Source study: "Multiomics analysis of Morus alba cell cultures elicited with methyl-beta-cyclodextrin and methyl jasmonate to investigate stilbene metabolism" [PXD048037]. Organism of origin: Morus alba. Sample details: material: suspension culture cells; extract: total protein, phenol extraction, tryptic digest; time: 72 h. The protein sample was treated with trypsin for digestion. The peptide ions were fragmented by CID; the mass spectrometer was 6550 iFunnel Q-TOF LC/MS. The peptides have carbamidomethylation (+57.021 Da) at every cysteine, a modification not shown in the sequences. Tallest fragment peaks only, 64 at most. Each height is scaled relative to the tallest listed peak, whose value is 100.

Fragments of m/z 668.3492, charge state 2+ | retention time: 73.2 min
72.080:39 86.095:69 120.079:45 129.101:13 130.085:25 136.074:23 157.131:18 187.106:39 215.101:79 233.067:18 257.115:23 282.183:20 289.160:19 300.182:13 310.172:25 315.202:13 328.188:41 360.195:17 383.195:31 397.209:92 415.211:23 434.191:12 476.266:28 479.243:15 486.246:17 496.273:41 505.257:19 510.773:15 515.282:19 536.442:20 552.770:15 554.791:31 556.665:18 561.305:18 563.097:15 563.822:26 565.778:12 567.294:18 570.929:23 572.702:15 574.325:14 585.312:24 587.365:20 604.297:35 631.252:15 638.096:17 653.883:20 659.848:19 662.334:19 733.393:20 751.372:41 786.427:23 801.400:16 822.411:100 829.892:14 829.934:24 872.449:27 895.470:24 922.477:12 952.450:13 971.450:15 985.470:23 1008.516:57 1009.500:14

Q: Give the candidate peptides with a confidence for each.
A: DVLSVAFSIDNR
Estimated confidence: very high, 99%

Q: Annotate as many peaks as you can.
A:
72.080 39 imm V
86.095 69 imm L/I
120.079 45 imm F
129.101 13 unknown
130.085 25 unknown
136.074 23 unknown
157.131 18 unknown
187.106 39 a2+
215.101 79 b2+
233.067 18 unknown
257.115 23 unknown
282.183 20 unknown
289.160 19 y2+
300.182 13 unknown
310.172 25 b3-H2O+
315.202 13 unknown
328.188 41 b3+
360.195 17 unknown
383.195 31 unknown
397.209 92 b4-H2O+
415.211 23 b4+
434.191 12 unknown
476.266 28 unknown
479.243 15 unknown
486.246 17 unknown
496.273 41 b5-H2O+
505.257 19 unknown
510.773 15 unknown
515.282 19 unknown
536.442 20 unknown
552.770 15 unknown
554.791 31 unknown
556.665 18 unknown
561.305 18 y10++
563.097 15 unknown
563.822 26 unknown
565.778 12 unknown
567.294 18 unknown
570.929 23 unknown
572.702 15 unknown
574.325 14 unknown
585.312 24 unknown
587.365 20 unknown
604.297 35 y5+
631.252 15 unknown
638.096 17 unknown
653.883 20 unknown
659.848 19 precursor-NH3++
662.334 19 unknown
733.393 20 unknown
751.372 41 y6+
786.427 23 unknown
801.400 16 b8-H2O+
822.411 100 y7+
829.892 14 unknown
829.934 24 unknown
872.449 27 unknown
895.470 24 unknown
922.477 12 unknown
952.450 13 unknown
971.450 15 unknown
985.470 23 unknown
1008.516 57 y9+
1009.500 14 unknown